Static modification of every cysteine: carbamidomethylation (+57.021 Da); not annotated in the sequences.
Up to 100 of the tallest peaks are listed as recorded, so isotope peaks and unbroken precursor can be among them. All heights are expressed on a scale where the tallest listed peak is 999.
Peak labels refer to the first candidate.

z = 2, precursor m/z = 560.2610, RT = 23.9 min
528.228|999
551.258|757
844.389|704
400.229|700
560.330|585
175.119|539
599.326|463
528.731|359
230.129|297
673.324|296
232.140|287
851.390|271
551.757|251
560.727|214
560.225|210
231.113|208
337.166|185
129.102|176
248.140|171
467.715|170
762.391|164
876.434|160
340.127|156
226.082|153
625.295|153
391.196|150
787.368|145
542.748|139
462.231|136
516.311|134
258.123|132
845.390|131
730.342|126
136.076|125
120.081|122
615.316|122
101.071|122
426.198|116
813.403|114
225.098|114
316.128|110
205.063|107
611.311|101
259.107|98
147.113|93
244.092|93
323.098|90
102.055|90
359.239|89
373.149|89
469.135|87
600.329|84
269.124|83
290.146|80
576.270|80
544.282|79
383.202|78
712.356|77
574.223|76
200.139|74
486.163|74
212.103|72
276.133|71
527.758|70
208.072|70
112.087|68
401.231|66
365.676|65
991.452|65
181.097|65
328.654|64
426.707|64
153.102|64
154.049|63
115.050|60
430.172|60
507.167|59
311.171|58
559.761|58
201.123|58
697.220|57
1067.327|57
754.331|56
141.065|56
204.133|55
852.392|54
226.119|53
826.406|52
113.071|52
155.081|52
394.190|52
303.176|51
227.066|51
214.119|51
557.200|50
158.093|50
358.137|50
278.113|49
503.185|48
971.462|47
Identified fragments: 101.071 a1, 112.087 immonium R-NH3, 120.081 immonium F, 158.093 y1-NH3, 175.119 y1, 212.103 internal-GGP, 248.140 a2, 258.123 b2-H2O, 259.107 b2-NH3, 269.124 internal-GPN, 276.133 b2, 290.146 y2, 316.128 b3-NH3, 328.654 y6-NH3++, 337.166 y6++, 365.676 y7++, 373.149 b4-NH3, 391.196 y3, 394.190 y8++, 430.172 b5-NH3, 462.231 y4, 551.258 precursor-H2O++, 551.757 precursor-H2O++ 13C, 576.270 y5, 673.324 y6, 730.342 y7, 787.368 y8, 844.389 y9, 845.390 y9 13C, 991.452 y10
Peptide: QFGGGPNATDR (firm)
Modified residues: none; Elemental formula: C46H70N16O17; Precursor mass error: -2.7 ppm; Cleavages seen: 10 of 10; Observed mass: 1118.507 Da

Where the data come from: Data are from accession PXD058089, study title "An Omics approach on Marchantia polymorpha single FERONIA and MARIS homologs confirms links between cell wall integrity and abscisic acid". Sample species: Marchantia polymorpha. The sample: run type: fraction series; material: thallus with rhizoids; pooled conditions: Tak-1, Tak-2, Mpfer-1, Mpmri-1; extract: strong cation exchange fractionation; fraction: SCX fraction 5. The peptides come from proteins digested with trypsin. Fragmentation by HCD; spectra measured on Q Exactive Plus.